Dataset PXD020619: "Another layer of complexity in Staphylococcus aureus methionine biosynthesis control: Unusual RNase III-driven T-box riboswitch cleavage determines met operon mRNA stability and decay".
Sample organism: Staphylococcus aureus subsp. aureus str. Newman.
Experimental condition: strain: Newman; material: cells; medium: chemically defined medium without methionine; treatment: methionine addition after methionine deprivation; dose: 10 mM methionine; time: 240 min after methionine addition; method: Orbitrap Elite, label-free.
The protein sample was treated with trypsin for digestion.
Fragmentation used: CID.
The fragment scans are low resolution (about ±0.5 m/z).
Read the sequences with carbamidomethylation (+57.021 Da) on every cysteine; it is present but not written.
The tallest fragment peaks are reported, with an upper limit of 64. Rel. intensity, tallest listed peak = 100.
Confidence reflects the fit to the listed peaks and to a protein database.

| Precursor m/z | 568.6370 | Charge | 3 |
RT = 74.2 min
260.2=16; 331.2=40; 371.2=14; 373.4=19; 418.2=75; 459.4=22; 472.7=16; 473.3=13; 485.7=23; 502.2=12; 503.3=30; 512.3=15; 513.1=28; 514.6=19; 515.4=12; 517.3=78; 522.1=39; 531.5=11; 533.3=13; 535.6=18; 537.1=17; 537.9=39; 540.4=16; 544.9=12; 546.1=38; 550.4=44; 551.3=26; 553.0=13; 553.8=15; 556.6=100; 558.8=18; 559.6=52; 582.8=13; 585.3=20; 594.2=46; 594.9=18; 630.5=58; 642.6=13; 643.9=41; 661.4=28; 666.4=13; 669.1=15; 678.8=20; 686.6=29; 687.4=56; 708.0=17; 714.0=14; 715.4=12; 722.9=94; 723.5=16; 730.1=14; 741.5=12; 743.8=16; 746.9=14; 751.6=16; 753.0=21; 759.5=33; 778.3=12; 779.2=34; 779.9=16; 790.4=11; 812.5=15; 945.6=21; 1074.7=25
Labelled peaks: y3 331.2, y4 418.2, y5 517.3, y6 630.5, y7 759.5, y12²⁺ 666.4, y13²⁺ 722.9, b2 260.2, b4 502.2, b8 945.6, b8²⁺ 473.3, b10²⁺ 594.2, b11²⁺ 643.9, b12²⁺ 687.4, b3 or b6²⁺ 373.4, y10²⁺ or b9²⁺ 537.9, y10 or b9 1074.7
Peptide matches:
1. MQIEKDTVEIVSGVR	0.99
Modifications: none
Error: -1.9 ppm
Matched intensity: 40%
Bonds covered: 8 of 14
Taxon: Staphylococcus aureus
Neutral mass: 1702.889 Da